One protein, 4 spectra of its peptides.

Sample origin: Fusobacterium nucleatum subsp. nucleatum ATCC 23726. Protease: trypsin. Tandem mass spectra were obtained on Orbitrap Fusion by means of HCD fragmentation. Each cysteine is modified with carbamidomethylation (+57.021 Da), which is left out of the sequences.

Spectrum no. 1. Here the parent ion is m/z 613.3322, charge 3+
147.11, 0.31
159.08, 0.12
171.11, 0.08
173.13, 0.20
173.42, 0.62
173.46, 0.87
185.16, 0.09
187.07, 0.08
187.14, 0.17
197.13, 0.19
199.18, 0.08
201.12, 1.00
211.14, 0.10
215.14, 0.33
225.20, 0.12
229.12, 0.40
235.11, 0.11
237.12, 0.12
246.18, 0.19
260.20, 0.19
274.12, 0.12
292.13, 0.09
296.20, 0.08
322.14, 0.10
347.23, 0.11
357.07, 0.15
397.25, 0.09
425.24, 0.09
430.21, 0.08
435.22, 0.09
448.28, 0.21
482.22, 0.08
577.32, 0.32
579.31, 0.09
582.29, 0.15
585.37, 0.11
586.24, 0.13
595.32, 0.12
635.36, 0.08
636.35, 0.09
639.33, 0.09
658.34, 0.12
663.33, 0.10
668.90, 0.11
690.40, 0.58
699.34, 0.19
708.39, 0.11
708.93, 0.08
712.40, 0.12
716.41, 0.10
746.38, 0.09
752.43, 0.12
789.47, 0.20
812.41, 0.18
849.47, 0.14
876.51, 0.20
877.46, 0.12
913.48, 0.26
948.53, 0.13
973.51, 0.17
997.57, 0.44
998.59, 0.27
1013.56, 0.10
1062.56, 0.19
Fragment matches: 147.11: y1 +K | 246.18: y2 +V | 347.23: y3 +T | 448.28: y4 +T | 577.32: y5 +E | 690.40: y6 +L | 789.47: y7 +V | 876.51: y8 +S | 1062.56: y10 +GE | 229.12: b2 +DI | 663.33: b6 | 425.24: b4-H2O | 201.12: a2 | 322.14: internal-TYG
Peptide: DIITYGIGESVLETTVK (almost certain, 99%)

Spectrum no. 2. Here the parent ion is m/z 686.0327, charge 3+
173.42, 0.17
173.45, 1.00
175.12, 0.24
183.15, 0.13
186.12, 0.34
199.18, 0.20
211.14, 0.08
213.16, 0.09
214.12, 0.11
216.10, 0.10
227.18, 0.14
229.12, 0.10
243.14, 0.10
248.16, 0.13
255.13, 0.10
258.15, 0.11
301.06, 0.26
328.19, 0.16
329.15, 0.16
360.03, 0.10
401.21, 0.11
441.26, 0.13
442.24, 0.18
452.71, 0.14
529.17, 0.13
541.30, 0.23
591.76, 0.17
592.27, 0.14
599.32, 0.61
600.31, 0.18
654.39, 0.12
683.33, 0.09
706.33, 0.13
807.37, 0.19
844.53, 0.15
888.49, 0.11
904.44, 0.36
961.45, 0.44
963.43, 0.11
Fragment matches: 248.16: y2 +TK | 706.33: y6 | 807.37: y7 +T | 904.44: y8 +P | 452.71: y8²⁺ | 961.45: y9 +G | 214.12: b2 +NV | 329.15: b3 +D | 442.24: b4 +L | 541.30: b5 +V | 654.39: b6 +I | 186.12: a2 | 216.10: internal-TGG | 328.19: internal-VDL
Peptide: NVDLVILTGGLGPTDDDITK (almost certain, 99%)

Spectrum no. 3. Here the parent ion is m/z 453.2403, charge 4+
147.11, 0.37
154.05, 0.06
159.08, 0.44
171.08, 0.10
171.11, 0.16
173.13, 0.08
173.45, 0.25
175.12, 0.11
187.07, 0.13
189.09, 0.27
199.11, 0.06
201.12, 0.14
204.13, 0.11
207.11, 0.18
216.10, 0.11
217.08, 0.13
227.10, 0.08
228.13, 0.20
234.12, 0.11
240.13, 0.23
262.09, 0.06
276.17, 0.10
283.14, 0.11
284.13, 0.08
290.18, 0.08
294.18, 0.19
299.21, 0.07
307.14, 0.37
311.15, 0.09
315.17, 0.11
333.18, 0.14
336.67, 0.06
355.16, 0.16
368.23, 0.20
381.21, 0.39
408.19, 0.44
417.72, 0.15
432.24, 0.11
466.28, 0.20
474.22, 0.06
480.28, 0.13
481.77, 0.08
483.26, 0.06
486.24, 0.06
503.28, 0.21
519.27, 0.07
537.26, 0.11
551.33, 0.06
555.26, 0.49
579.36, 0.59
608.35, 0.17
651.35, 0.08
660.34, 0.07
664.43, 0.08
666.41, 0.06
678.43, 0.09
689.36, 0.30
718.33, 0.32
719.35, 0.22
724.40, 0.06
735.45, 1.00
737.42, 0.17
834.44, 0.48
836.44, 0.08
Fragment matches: 147.11: y1 +K | 294.18: y2 +F | 381.21: y3 +S | 480.28: y4 +V | 551.33: y5 +A | 608.35: y6 +G | 834.44: y8 +PE | 417.72: y8²⁺ | 481.77: y9²⁺ +K | 660.34: y12²⁺ +EVE | 724.40: y13²⁺ +K | 483.26: y13³⁺ | 216.10: b2 +TN | 276.17: y2-H2O | 651.35: y12-H2O²⁺ | 315.17: internal-GAVS | 355.16: internal-PEGA
Peptide: TNFKEVEKPEGAVSFK (almost certain, 99%)
Probably co-isolated: GIGVLYKR (2+, m/z 453.28): 171.11: b2 | 175.12: y1 | 228.13: b3 | 466.28: y3 | 579.36: y4 | 678.43: y5 | 735.45: y6

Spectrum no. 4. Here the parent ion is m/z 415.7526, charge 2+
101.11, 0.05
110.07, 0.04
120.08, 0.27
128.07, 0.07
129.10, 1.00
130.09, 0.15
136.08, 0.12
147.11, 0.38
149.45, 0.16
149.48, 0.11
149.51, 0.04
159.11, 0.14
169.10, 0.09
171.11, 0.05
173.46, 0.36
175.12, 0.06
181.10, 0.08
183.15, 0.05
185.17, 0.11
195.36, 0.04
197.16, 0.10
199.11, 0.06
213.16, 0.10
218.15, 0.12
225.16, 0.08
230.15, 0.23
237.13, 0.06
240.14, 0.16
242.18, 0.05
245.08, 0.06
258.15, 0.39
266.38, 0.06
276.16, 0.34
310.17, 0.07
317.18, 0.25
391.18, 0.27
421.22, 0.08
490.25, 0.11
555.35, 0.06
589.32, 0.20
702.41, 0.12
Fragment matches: 147.11: y1 +K | 276.16: y2 +E | 391.18: y3 +D | 490.25: y4 +V | 589.32: y5 +V | 702.41: y6 +L | 242.18: b2 +KL | 555.35: b5 +VVD | 129.10: y1-H2O | 130.09: y1-NH3 | 258.15: y2-H2O | 225.16: b2-NH3 | 101.11: a1
Peptide: KLVVDEK (almost certain, 99%)

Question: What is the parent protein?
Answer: CinA-like protein (FN1929, Q8RHR9).

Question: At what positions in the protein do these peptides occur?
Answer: NVDLVILTGGLGPTDDDITK (59-78), KLVVDEK (88-94), TNFKEVEKPEGAVSFK (112-127), DIITYGIGESVLETTVK (176-192).

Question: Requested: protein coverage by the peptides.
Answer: They account for 60 of the protein's 402 residues (15%).